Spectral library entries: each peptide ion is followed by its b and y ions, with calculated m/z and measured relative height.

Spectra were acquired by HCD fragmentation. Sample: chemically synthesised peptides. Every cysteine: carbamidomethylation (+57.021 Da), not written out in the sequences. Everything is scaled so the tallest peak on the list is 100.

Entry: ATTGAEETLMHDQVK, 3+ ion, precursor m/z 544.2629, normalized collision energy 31
147.113 100 y1
173.092 37 b2
246.181 3 y2
274.140 2 b3
331.161 9 b4
374.240 5 y3
379.187 14 y6^2
435.729 3 y7^2
489.267 20 y4
615.295 13 y10^2
626.326 30 y5
650.814 13 y11^2
679.324 43 y12^2
729.848 21 y13^2
757.366 20 y6
780.372 4 y14^2
870.450 13 y7
971.498 15 y8
1100.541 19 y9
1229.583 1 y10
1300.620 1 y11

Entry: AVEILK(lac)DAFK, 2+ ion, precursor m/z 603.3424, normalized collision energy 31
147.113 27 y1
171.113 100 b2
294.181 20 y2
300.155 47 b3
340.684 1 y5^2
365.218 18 y3
397.226 13 y6^2
413.239 8 b4
421.237 1 b7^2
453.768 1 y7^2
480.245 28 y4
526.324 1 b5
530.290 6 b9^2
680.361 40 y5
793.445 57 y6
906.529 44 y7
1035.572 44 y8
1134.641 2 y9

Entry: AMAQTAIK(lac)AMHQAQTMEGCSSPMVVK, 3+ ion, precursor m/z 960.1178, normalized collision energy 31
147.113 34 y1
173.128 14 y3^2
203.085 100 b2
246.181 32 y2
274.122 36 b3
287.175 1 y5^2
345.250 16 y3
374.207 20 y7^2
402.181 13 b4
482.733 8 y9^2
503.228 17 b5
573.343 62 y5
574.265 18 b6
660.375 29 y6
687.349 4 b7
713.352 3 b13^2
747.407 21 y7
777.382 7 b14^2
826.876 2 y15^2
827.906 5 b15^2
887.466 5 b8
893.426 3 b16^2
958.503 2 b9
964.459 14 y9
996.444 1 y18^2
1303.116 3 y23^2
1317.086 2 b24^2
1425.698 3 b13
1553.756 3 b14

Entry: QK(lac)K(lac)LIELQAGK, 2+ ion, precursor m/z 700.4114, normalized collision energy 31
147.113 87 y1
204.134 57 y2
275.171 91 y3
329.182 72 b2
378.237 5 b5^2
403.230 40 y4
442.758 1 b6^2
499.300 5 b7^2
516.314 47 y5
529.298 54 b3
536.324 8 y9^2
627.359 16 b10^2
642.382 8 b4
645.357 100 y6
755.466 3 b5
758.441 81 y7
871.525 75 y8
884.509 11 b6
1071.641 77 y9
1196.688 2 b9
1253.710 1 b10